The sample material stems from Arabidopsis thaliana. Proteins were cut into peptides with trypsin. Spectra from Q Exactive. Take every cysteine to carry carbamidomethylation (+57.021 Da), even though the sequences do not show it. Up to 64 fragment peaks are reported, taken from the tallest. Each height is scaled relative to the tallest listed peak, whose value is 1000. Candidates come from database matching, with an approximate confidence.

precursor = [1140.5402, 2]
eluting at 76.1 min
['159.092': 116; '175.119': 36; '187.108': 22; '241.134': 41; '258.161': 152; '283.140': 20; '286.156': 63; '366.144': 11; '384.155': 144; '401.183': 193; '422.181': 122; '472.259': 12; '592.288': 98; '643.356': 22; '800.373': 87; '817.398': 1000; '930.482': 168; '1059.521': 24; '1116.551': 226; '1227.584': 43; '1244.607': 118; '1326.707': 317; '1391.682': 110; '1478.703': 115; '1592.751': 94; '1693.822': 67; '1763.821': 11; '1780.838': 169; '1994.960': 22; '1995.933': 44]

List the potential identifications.
WVDVSTNSFQGEIPQGICSR (99%)

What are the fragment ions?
{"immonium W": 159.09, "y1": 175.12, "int(VS)": 187.11, "a2": 258.16, "int(PQG)": 283.14, "b2": 286.16, "b3": 401.18, "y3": 422.18, "y5": 592.29, "y7-17": 800.37, "y7": 817.40, "y8": 930.48, "y9": 1059.52, "y10": 1116.55, "y11-17": 1227.58, "y11": 1244.61, "y12": 1391.68, "y13": 1478.70, "y14": 1592.75, "y15": 1693.82, "y16-17": 1763.82, "y16": 1780.84}

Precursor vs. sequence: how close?
The mass error is +0.8 ppm, as the calculated m/z is 1140.5393.

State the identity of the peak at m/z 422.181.
The peak at m/z 422.181 comes from y3, that is, the last 3 residues (CSR), charge 1+.